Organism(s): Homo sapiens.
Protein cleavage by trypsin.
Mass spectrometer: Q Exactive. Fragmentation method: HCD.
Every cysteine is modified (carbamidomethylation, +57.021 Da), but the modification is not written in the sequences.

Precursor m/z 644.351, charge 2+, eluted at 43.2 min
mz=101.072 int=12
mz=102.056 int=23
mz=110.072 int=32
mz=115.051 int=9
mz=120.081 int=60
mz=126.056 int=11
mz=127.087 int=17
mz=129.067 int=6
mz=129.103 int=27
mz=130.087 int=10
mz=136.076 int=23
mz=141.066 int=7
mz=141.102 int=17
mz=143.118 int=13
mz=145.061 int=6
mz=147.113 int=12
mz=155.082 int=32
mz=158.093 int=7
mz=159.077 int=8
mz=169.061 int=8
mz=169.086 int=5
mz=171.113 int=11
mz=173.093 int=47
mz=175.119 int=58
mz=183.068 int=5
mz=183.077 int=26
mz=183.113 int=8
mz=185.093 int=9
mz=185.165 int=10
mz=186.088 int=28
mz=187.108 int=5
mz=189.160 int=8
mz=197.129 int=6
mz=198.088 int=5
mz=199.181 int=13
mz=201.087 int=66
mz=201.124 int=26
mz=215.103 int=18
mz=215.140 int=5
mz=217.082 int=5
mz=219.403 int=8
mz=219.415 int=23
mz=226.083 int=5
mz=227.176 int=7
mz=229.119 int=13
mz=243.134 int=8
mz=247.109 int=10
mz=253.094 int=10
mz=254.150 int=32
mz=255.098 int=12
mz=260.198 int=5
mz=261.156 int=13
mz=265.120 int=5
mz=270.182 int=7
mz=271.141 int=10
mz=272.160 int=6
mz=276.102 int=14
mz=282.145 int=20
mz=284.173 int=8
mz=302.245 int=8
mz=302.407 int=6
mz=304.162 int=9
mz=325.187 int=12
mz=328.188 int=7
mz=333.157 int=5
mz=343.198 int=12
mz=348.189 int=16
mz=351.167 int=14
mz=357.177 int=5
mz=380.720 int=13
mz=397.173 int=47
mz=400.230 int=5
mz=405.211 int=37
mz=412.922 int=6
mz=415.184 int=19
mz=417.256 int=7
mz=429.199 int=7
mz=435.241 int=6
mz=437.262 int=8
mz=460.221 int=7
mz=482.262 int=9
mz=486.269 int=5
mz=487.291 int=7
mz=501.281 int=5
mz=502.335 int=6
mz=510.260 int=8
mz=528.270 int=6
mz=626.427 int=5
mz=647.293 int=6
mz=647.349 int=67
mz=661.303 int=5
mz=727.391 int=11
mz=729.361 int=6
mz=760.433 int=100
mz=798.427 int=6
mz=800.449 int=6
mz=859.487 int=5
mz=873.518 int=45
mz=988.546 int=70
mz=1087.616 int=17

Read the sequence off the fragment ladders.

At charge 2+, a precursor m/z of 644.351 gives a neutral mass of 1286.687 Da.

y series | from C-terminus | start H2O + H+ (19.018):
y1 175.119: +156.101 = R
y2 304.162: +129.043 = E
y3 405.211: +101.049 = T
y 647.349: +242.138 = possibly E + L/I, or K + N (order not shown)
y 760.433: +113.084 = L/I
y 873.518: +113.085 = L/I
y 988.546: +115.028 = D
y 1087.616: +99.070 = V
Gap from the last y ion to MH+: 200.08 = possibly A + E (order not shown)

b-ion ladder, read starting at the N-terminus, from a single proton (1.007):
b2 201.087: +200.080 = possibly A + E (order not shown)
b4 415.184: +214.097 = possibly D + V (order not shown)
b5 528.270: +113.086 = L/I

These singly charged ions give only part of the sequence: [200.080]VDLL[242.138]TER. L = Leu or Ile.

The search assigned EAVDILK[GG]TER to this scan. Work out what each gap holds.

EA weighs 200.080, for the gap of 200.080.
K[GG] weighs 242.138, for the gap of 242.138.
The peptide's calculated mass is 1286.683 Da.

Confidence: firm
Labelled peaks: y1 (175.119); y2 (304.162); y3 (405.211); y4 (647.349); y5 (760.433); y5^2 (380.720); y6 (873.518); y6^2 (437.262); y7 (988.546); y8 (1087.616); b2 (201.087); b4 (415.184); b5 (528.270); y1-NH3 (158.093); b2-H2O (183.077); b3-H2O (282.145); b4-H2O (397.173); b5-H2O (510.260); a1 (102.056); a2 (173.093); a3 (272.160); int. AV-CO (143.118); int. AV (171.113); int. VD-CO (187.108); int. IL-CO (199.181); int. DI-CO (201.124); int. VD (215.103); int. IL (227.176); int. DI (229.119); int. VDI (328.188)